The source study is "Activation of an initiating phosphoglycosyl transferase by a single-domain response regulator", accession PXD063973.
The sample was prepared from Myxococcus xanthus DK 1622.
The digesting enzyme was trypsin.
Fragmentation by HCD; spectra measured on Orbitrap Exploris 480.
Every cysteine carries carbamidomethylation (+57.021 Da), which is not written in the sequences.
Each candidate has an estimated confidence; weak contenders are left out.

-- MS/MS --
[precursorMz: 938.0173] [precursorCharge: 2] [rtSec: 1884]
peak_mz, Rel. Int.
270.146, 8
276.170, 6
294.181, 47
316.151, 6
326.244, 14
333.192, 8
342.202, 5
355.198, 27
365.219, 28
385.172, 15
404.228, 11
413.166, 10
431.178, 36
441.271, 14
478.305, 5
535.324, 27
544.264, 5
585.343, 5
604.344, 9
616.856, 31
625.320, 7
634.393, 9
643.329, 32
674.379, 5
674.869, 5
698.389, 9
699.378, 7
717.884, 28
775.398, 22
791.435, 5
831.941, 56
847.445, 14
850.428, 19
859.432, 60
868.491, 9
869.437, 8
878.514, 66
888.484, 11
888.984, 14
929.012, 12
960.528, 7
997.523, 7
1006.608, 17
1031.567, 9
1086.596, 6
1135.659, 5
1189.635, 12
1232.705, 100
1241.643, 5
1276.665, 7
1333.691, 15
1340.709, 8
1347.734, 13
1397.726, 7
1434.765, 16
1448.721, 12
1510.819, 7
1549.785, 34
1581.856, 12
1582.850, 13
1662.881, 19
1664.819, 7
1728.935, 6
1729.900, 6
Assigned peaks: 276.170 (y2-H2O), 294.181 (y2), 316.151 (int. LDS), 326.244 (b3), 342.202 (int. ILD), 355.198 (int. PEK), 365.219 (y3), 431.178 (int. LDSD), 441.271 (b4), 478.305 (y4), 535.324 (y5), 585.343 (int. PFVGLA), 616.856 (y11^2), 625.320 (b6-H2O), 634.393 (y6), 643.329 (b6), 698.389 (int. PEKPFV), 717.884 (y13^2), 775.398 (y14^2), 791.435 (b15^2), 831.941 (y15^2), 878.514 (y8), 888.484 (y16^2), 888.984 (y16^2 M+1), 929.012 (precursor-H2O^2), 997.523 (b9), 1006.608 (y9), 1135.659 (y10), 1232.705 (y11), 1241.643 (b11), 1340.709 (b12), 1347.734 (y12), 1397.726 (b13), 1434.765 (y13), 1510.819 (b14), 1549.785 (y14), 1581.856 (b15), 1582.850 (b15 M+1), 1662.881 (y15), 1728.935 (b16)
First choice: VILDSDPEKPFVGLAFK
Posterior probability: 99%
Molecular formula: C89H139N19O25
Monoisotopic mass: 1874.0190 Da
Error: +0.6 ppm
Share of listed intensity explained: 74%
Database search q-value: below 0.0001
Taxon: Myxococcus xanthus
Residues whose order the peaks leave open: P10-F11